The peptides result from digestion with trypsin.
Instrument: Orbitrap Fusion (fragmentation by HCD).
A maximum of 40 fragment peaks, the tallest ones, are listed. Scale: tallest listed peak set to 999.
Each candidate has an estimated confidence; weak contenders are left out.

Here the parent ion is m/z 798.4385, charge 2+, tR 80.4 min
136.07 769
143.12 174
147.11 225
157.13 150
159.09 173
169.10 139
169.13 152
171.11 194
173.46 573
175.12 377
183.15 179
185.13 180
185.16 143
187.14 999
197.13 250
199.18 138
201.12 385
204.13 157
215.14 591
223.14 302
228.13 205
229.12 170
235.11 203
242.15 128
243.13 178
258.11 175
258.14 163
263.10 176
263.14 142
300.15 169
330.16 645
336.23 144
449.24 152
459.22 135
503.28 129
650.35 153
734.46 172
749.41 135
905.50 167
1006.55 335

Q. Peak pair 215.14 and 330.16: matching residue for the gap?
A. Gap: 115.02 | Match: aspartate (D) | Residue mass: 115.03

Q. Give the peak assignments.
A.
- 147.11: y1
- 187.14: a2
- 197.13: b2-18
- 204.13: y2
- 215.14: b2
- 258.14: internal TGV
- 300.15: internal ALD
- 330.16: b3
- 459.22: b4-18
- 503.28: y5
- 650.35: y6
- 749.41: y7
- 905.50: y9
- 1006.55: y10

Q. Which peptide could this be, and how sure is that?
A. {"TIDFLTGVVFALDGK": "99%"}

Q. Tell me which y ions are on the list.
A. y1, y2, y5, y6, y7, y9 and y10.

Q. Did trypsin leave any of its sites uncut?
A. It has none.

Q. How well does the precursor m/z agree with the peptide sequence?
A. A theoretical m/z of 798.4376 puts the error at +1.1 ppm.